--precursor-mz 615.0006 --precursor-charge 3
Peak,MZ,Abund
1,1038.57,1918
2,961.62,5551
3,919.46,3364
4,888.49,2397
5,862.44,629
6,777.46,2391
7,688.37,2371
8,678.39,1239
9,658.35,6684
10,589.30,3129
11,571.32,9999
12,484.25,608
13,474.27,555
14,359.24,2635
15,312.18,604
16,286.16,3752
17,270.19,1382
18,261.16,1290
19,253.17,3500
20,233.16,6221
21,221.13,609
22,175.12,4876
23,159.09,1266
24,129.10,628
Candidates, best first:
1) IGAIHSVVFGGFSPDALR	99%
Mods: none | Chemical formula: C85H131N23O23 | Calculated monoisotopic mass: 1841.9788 Da | Share of listed intensity explained: 58% | Backbone bonds with an ion: 10 of 17 | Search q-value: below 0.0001 | Source protein: Acetyl-coenzyme A synthetase 2 (acsA2, Q88DW6) | Organism: Pseudomonas putida | Neutral mass: 1841.980 Da
Annotation:
y1	175.12
y2-H2O	270.19
y5(2+)	286.16
y3	359.24
y4	474.27
y5	571.32
y6	658.35
b7	678.39
b8	777.46
y8	862.44
y9	919.46
b11	1038.57

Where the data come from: Taxon: Pseudomonas putida KT2440. Conditions of this sample: strain: PaW85 (KT2440 isogenic); material: whole cells; genotype: truA deletion; medium: M9 glucose + casamino acids; time: mid-log phase. Digestion: trypsin. These spectra were measured on LTQ Orbitrap XL.